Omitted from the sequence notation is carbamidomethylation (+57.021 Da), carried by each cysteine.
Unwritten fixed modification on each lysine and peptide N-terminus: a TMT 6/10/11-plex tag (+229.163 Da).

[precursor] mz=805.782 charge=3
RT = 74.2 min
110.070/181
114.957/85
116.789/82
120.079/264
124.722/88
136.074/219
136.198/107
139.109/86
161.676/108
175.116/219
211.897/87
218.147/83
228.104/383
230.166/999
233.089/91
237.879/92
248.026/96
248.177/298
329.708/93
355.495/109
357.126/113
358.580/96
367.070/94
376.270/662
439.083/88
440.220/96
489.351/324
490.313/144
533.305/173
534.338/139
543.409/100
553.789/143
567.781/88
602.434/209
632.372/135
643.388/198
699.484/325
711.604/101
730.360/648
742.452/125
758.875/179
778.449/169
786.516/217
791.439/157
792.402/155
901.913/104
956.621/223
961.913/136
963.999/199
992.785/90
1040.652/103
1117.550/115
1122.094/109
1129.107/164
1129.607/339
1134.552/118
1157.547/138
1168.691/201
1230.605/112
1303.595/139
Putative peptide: TTTVCGRELPDGLSPLLK (0.99)
Modified residues: only the fixed ones | Cleavages seen: 12 of 17 | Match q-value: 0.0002 | From protein: Cdc42 effector protein 2 (Cdc42ep2, Q8JZX9) | Measured neutral mass: 2414.324 Da | Order not shown by the fragments: T1-T3, G6-E8, P10-D11
Peaks accounted for:
y1	376.270
y2	489.351
y3	602.434
y4	699.484
y5	786.516
y7	956.621
y9	1168.691
b3	533.305
b4	632.372
b5	792.402
b8	1134.552
b8++	567.781
b11++	730.360
b12++	758.875
b16++	963.999
b9-NH3	1230.605
tag ion	230.166

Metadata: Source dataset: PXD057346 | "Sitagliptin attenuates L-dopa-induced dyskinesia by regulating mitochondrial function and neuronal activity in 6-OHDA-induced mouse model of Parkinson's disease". Sampled organism(s): Mus musculus. Recorded for this sample: run type: fraction series; material: striatum; mixed conditions: vehicle + L-dopa and sitagliptin + L-dopa; fraction: fraction 09. enzyme=trypsin. Data were collected with HCD fragmentation on Orbitrap Exploris 240.